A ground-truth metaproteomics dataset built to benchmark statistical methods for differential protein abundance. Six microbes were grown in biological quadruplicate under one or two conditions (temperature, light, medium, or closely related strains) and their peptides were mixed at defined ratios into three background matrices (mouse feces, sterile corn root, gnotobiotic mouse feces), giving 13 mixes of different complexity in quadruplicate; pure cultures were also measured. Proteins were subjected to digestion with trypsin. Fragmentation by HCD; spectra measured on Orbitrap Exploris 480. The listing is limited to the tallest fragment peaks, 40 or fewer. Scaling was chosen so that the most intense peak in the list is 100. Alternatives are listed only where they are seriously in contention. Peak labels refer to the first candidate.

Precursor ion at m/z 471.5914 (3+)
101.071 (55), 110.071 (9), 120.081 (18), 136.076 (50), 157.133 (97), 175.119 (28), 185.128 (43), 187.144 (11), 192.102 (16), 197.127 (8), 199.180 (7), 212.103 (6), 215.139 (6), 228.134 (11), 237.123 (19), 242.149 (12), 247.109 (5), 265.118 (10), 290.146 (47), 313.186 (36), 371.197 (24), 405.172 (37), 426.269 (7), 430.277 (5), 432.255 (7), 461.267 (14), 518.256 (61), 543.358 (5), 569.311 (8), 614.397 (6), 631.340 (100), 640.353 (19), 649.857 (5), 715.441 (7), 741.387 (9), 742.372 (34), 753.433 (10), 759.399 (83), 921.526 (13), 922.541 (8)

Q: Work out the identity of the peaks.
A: [(175.119, "y1 +R"), (432.255, "y4 +GLS"), (569.311, "y5 +H"), (640.353, "y6 +A"), (753.433, "y7 +I"), (921.526, "y9 +PA"), (461.267, "y9^2"), (265.118, "b2 +YT"), (247.109, "b2-H2O"), (237.123, "a2"), (110.071, "immonium H"), (136.076, "immonium Y")]

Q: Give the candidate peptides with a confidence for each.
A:
1. YTINPAIAHGLSR: almost certain, 99%
Further peaks fit a co-eluting peptide: LNTAIAAIR, charge 2, m/z 471.79; its peaks: b2 228.134, y4 430.277, y5 543.358, y6 614.397, y7 715.441